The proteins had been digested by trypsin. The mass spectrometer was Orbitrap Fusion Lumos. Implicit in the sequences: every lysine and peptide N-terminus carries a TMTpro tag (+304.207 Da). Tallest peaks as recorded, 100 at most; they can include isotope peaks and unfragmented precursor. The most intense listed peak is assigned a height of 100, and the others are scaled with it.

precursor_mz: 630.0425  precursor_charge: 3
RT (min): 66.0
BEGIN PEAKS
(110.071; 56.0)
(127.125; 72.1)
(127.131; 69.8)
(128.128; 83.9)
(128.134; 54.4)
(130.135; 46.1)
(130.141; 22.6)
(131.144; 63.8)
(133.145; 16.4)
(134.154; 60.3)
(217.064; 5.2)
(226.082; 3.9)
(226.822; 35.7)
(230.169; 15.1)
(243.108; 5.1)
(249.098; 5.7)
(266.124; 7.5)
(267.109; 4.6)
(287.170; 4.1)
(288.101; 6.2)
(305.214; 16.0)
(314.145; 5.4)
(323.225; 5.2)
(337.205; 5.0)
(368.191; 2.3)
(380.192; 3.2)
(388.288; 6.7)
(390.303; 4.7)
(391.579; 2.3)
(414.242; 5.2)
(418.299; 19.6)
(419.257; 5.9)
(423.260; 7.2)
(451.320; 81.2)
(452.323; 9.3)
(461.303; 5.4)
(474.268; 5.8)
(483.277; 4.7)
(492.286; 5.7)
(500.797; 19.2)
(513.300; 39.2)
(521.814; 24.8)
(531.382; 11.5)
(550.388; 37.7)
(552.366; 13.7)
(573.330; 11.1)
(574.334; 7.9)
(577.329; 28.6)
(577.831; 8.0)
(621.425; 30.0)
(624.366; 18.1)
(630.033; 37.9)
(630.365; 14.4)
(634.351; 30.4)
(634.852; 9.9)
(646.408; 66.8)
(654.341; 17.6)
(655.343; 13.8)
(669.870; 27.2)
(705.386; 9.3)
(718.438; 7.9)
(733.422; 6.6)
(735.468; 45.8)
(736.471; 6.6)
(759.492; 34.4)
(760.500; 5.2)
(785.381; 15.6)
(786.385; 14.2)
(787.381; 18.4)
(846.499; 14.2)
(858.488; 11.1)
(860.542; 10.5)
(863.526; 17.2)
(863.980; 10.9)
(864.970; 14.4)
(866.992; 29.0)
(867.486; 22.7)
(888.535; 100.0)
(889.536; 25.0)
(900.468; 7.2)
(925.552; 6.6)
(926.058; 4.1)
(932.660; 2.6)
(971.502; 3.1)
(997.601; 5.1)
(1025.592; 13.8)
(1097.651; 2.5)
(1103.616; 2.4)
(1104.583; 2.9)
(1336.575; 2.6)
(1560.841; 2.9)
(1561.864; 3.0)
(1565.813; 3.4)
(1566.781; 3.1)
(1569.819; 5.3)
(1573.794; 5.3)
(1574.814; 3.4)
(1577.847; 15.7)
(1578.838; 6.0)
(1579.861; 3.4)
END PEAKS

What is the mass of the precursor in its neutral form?
1887.106 Da, calculated as (m/z − 1.00728) × 3.

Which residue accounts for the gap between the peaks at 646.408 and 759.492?
A gap of 113.084 fits leucine or isoleucine (L/I), residue mass 113.084.

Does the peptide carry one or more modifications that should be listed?
The answer is no.

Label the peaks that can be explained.
451.320: y(1) +K
550.388: y(2) +V
621.425: y(3) +A
735.468: y(4) +N
863.526: y(5) +Q
500.797: y(6)^2+ +H
418.299: b(1) +L
531.382: b(2) +L
646.408: b(3) +D
759.492: b(4) +L
888.535: b(5) +E
1025.592: b(6) +H
513.300: b(6)^2+
577.329: b(7)^2+ +Q
634.351: b(8)^2+ +N
669.870: b(9)^2+ +A
718.438: y(4)-17
846.499: y(5)-17
492.286: y(6)-17^2+
390.303: a(1)
860.542: a(5)
997.601: a(6)
624.366: precursor-17^3+
243.108: int(QN)
249.098: int(EH-18)
266.124: int(HQ)
267.109: int(EH)
314.145: int(QNA)
380.192: int(LEH)
110.071: immonium H
305.214: whole tag
127.125: reporter
127.131: reporter
128.128: reporter
128.134: reporter
130.135: reporter
130.141: reporter
131.144: reporter
133.145: reporter
134.154: reporter
452.323: y(1) iso1
577.831: b(7)^2+ iso1
634.852: b(8)^2+ iso1
736.471: y(4) iso1
760.500: b(4) iso1
889.536: b(5) iso1

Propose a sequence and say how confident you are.
#1 LLDLEHQNAVK	confident, 99%

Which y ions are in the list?
y1, y2, y3, y4, y5 and y6.

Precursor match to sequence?
The computed m/z is 630.0431; the error is therefore -1.0 ppm.

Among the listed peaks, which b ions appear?
b1, b2, b3, b4, b5, b6, b7, b8 and b9.